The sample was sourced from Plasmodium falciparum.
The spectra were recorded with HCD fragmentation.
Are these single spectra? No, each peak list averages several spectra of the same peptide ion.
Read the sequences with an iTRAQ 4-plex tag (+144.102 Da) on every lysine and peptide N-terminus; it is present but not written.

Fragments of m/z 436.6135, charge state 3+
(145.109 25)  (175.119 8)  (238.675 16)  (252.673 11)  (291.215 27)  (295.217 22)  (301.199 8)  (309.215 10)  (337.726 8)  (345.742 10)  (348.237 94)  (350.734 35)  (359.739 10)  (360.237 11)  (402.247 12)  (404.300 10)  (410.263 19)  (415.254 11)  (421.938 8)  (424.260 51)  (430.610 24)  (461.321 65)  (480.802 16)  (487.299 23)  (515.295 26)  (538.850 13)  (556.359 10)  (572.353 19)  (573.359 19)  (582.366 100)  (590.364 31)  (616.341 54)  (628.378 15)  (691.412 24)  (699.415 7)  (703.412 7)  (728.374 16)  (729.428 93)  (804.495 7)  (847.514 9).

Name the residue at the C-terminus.
That is lysine (K).

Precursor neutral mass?
From (m/z − 1.00728) × 3 we get 1306.819 Da.

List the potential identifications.
SKLTELGK (confidence 0.99)

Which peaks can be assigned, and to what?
{"291.215": "y1", "348.237": "y2", "461.321": "y3", "590.364": "y4", "691.412": "y5", "804.495": "y6", "538.850": "y7++", "252.673": "b2++", "309.215": "b3++", "359.739": "b4++", "847.514": "b5", "424.260": "b5++", "480.802": "b6++", "572.353": "y4-H2O", "350.734": "b4-H2O++", "415.254": "b5-H2O++", "430.610": "parent-H2O+++", "145.109": "whole tag"}

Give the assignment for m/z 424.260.
At m/z 424.260: b5++, corresponding to the first 5 residues (SKLTE), charge 2+.